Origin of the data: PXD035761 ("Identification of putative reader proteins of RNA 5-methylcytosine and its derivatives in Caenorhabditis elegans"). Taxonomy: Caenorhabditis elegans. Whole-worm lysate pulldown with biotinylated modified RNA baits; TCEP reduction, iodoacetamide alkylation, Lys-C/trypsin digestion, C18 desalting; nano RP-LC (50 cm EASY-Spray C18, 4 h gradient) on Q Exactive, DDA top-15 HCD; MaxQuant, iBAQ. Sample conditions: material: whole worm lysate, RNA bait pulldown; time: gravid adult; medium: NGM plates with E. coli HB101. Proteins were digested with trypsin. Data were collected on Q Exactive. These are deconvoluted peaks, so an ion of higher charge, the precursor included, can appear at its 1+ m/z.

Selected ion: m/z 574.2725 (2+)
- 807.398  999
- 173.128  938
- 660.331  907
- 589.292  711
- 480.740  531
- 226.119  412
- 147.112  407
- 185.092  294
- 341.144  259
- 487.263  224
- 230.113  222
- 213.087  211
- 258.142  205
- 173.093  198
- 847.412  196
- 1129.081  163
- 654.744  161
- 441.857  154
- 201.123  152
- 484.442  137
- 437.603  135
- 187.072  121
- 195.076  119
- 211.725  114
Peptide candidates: {"DPQFAGEQQK": "99%"}
Mods: none | Molecular formula: C49H74N14O18 | Precursor mass error: -0.1 ppm | Intensity explained: 58% | Backbone bonds with an ion: 5 of 9 | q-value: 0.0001 | From protein: Nucleolar pre-ribosomal-associated protein 1 C-terminal domain-containing protein (urb-1, O16515) | Location: 441-450 | Taxon: Caenorhabditis elegans | Observed mass: 1146.530 Da
Peak identities:
m/z 147.112: y1
m/z 185.092: a2
m/z 187.072: int. GE
m/z 195.076: b2-H2O
m/z 213.087: b2
m/z 226.119: int. PQ
m/z 258.142: y2-NH3
m/z 341.144: b3
m/z 589.292: y5
m/z 660.331: y6
m/z 807.398: y7